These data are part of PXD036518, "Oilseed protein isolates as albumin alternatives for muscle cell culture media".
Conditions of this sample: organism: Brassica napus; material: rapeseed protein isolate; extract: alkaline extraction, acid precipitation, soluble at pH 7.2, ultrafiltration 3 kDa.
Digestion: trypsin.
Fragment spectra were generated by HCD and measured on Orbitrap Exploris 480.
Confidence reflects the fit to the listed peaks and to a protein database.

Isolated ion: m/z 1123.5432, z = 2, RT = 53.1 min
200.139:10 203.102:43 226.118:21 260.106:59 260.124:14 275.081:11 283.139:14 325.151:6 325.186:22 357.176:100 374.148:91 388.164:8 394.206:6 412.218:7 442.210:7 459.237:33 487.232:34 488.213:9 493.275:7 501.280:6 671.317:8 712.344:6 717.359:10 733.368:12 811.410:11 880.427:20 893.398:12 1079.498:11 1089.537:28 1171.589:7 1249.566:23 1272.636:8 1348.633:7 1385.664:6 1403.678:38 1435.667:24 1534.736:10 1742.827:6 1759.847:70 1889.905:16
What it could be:
1) VC[Carbamidomethyl]NIPQVSVC[Carbamidomethyl]PFQKTMPGPS (confidence 99%)
Modified residues: carbamidomethylation on C2 and carbamidomethylation on C10; Formula: C97H156N26O29S3; Calculated mass: 2245.0694 Da; Bond coverage: 13 of 19; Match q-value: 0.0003; Precursor neutral mass: 2245.072 Da
Peak labels:
200.139 10 ?
203.102 43 y2
226.118 21 int(PQ)
260.106 59 b2
260.124 14 y3
275.081 11 int(C[Carbamidomethyl]N)
283.139 14 ?
325.151 6 ?
325.186 22 int(NIP)
357.176 100 y4
374.148 91 b3
388.164 8 int(C[Carbamidomethyl]NI)
394.206 6 ?
412.218 7 int(PQVS)
442.210 7 ?
459.237 33 a4
487.232 34 b4
488.213 9 y5
493.275 7 ?
501.280 6 int(PFQK)
671.317 8 int(PQVSVC[Carbamidomethyl])
712.344 6 b6
717.359 10 y7
733.368 12 int(PFQKTM)
811.410 11 b7
880.427 20 y16(2+)
893.398 12 ?
1079.498 11 ?
1089.537 28 y10
1171.589 7 ?
1249.566 23 y11
1272.636 8 ?
1348.633 7 y12
1385.664 6 ?
1403.678 38 ?
1435.667 24 y13
1534.736 10 y14
1742.827 6 y16-17
1759.847 70 y16
1889.905 16 b16